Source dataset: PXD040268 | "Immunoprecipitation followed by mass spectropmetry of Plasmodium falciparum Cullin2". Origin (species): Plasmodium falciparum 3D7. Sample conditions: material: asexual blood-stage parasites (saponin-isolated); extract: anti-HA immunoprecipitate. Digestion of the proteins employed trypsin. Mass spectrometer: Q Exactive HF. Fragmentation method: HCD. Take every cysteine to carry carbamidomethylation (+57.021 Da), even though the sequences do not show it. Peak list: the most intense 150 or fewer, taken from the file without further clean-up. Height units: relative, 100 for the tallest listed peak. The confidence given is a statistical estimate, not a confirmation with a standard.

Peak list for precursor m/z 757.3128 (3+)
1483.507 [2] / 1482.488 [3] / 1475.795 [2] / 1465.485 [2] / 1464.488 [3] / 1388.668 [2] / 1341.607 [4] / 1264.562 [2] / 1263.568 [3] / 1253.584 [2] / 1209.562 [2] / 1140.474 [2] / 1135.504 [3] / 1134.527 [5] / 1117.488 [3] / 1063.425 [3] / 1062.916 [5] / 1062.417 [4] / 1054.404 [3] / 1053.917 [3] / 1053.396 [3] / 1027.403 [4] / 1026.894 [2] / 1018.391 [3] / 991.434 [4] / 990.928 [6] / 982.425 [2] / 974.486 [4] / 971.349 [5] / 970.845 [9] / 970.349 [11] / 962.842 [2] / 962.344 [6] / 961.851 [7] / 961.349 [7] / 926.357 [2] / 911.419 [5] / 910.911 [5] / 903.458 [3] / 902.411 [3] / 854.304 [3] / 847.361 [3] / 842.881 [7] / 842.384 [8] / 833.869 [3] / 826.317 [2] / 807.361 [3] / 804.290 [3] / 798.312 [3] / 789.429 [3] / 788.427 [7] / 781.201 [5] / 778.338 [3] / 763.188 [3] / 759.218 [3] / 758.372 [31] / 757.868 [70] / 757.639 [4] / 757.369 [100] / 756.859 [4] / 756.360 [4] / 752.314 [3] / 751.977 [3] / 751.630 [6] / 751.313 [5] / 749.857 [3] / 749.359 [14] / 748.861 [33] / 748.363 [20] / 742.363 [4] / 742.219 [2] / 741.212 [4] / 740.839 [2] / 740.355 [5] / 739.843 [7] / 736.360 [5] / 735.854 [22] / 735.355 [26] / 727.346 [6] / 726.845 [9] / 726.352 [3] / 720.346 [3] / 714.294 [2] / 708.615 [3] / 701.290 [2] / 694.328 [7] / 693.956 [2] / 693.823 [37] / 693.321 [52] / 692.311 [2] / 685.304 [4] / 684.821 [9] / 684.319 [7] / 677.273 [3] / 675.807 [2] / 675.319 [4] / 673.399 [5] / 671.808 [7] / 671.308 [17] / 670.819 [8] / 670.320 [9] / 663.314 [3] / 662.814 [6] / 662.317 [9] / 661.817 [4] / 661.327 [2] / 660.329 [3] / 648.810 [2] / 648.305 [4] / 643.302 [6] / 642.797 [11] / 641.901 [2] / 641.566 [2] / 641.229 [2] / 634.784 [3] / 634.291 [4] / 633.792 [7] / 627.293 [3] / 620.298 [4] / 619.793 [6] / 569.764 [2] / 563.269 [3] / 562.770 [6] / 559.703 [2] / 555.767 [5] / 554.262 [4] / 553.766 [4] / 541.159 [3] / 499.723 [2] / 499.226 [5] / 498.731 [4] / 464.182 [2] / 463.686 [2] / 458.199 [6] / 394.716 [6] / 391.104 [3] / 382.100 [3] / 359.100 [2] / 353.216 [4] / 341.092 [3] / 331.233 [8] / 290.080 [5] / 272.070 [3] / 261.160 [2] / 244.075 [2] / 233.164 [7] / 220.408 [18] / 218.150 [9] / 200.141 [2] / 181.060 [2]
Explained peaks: 200.141 -> y2-H2O, 218.150 -> y2, 272.070 -> b2-H2O, 290.080 -> b2, 331.233 -> y3, 382.100 -> b6-H2O++, 391.104 -> b6++, 394.716 -> y7++, 458.199 -> internal ADDR, 559.703 -> b9-H2O++, 673.399 -> y6, 714.294 -> y18+++, 751.313 -> parent-H2O+++, 751.630 -> parent-NH3+++, 763.188 -> b6-H2O, 781.201 -> b6, 788.427 -> y7, 789.429 -> y7 13C, 833.869 -> y15-NH3++, 842.384 -> y15++, 842.881 -> y15++ 13C, 902.411 -> y16-NH3++, 903.458 -> y8, 910.911 -> y16++, 911.419 -> y16++ 13C, 961.349 -> b16-H2O++, 961.851 -> b16-H2O++ 13C, 962.344 -> b16-H2O++ 13C2, 962.842 -> b16-H2O++ 13C3, 970.349 -> b16++, 970.845 -> b16++ 13C, 971.349 -> b16++ 13C2, 974.486 -> y9, 982.425 -> y17-NH3++, 990.928 -> y17++, 991.434 -> y17++ 13C, 1018.391 -> b17-NH3++, 1026.894 -> b17++, 1027.403 -> b17++ 13C, 1053.396 -> b18-H2O++, 1062.417 -> b18++, 1062.916 -> b18++ 13C, 1063.425 -> b18++ 13C2, 1117.488 -> y10-NH3, 1134.527 -> y10, 1263.568 -> y11, 1264.562 -> y11 13C, 1464.488 -> b12-H2O, 1465.485 -> b12-H2O 13C, 1482.488 -> b12
Ranked matches:
1. ECCHGDLLECADDRADLAK plus a sodium ion in place of a proton (+21.982 Da), site not determined - fairly high, 90%